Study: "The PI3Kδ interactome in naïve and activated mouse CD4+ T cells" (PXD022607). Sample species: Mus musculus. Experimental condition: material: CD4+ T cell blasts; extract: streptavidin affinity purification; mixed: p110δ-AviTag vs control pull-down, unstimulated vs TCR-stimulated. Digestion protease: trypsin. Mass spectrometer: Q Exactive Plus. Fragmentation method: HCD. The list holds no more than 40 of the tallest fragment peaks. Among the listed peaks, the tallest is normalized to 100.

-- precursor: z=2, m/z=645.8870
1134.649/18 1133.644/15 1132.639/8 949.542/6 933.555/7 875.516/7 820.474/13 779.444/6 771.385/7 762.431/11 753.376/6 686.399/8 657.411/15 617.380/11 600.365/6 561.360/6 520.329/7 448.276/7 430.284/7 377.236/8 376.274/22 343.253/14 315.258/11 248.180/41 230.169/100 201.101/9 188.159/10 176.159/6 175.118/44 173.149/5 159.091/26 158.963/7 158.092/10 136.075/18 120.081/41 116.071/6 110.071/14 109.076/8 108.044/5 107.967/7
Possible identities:
#1 [+229.1629]-FALNSLLQR 99%
PTMs: a TMT 6/10/11-plex tag on the N-terminus
Formula: C56[13C]4H100N15[15N]O15
Calculated mass: 1289.7659 Da
Share of listed intensity explained: 40%
Interpreted peaks: cleaved tag at 230.169, y1 at 175.118, immonium F at 120.081, b5 at 762.431, y1-NH3 at 158.092, b1 at 377.236, b6 at 875.516, b2 at 448.276, b3 at 561.360